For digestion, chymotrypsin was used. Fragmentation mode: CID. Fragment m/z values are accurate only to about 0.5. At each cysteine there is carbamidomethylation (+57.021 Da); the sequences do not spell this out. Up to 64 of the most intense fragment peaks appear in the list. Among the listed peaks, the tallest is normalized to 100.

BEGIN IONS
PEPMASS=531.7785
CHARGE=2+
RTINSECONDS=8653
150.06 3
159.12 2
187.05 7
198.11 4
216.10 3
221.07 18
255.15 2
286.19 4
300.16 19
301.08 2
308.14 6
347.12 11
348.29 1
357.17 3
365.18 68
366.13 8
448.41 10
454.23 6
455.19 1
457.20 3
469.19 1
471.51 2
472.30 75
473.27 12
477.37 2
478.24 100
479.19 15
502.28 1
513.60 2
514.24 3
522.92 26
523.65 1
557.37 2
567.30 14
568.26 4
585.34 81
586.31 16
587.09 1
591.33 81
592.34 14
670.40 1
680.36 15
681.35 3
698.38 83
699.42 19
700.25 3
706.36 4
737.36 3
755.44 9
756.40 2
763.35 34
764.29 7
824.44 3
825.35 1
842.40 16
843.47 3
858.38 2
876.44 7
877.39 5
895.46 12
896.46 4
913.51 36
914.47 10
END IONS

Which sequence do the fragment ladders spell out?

Neutral precursor mass: 1061.542 Da, from m/z 531.7785 at charge 2+.

For the y series, read from the C-terminus and start from water plus a proton (19.018):
y1 150.06: +131.04 = M
y2 221.07: +71.01 = A
y3 308.14: +87.07 = S
y4 365.18: +57.04 = G
y5 478.24: +113.06 = L/I
y6 591.33: +113.09 = L/I
y7 706.36: +115.03 = D
y8 763.35: +56.99 = G
y9 876.44: +113.09 = L/I
From: last y ion; to: whole peptide (MH+); difference: 186.11 = perhaps W, or A + D, or E + G, or S + V (order unknown)

b-ion series, N-terminus onward, starting at 1.007 (a proton):
b(n) 187.05: +186.04 = perhaps W, or A + D, or E + G, or S + V (order unknown)
b(n) 300.16: +113.11 = L/I
b(n) 357.17: +57.01 = G
b(n) 472.30: +115.13 = D
b(n) 585.34: +113.04 = L/I
b(n) 698.38: +113.04 = L/I
b(n) 755.44: +57.06 = G
b(n) 842.40: +86.96 = S
b(n) 913.51: +71.11 = A
Final b -> MH+ less water: 131.03 = M

Sequence with mass gaps: {186.04}LGDLLGSAM. Any L could be I.

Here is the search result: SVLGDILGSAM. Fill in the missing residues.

SV accounts for the 186.04 gap (calc. 186.100).
Whole peptide: calculated 1061.543 Da, measured 1061.542.

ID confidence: 0.99
Fragment ions:
  478.24 y5
  698.38 b7
  585.34 b6
  591.33 y6
  472.30 b5
  365.18 y4
  913.51 b10
  763.35 y8
  522.92 prec-H2O²⁺
  699.42 b7+i
  300.16 b3
  221.07 y2
  586.31 b6+i
  842.40 b9
  479.19 y5+i
  680.36 b7-H2O
  567.30 b6-H2O
  592.34 y6+i
  473.27 b5+i
  895.46 b10-H2O
  347.12 y4-H2O
  914.47 b10+i
  755.44 b8
  366.13 y4+i
  187.05 b2
  764.29 y8+i
  876.44 y9
  454.23 b5-H2O
  308.14 y3
  877.39 y9+i
  568.26 b6-H2O+i
  706.36 y7
  896.46 b10-H2O+i
  824.44 b9-H2O
  843.47 b9+i
  681.35 b7-H2O+i
  357.17 b4
  737.36 b8-H2O
  150.06 y1
  159.12 a2
  756.40 b8+i
  825.35 b9-H2O+i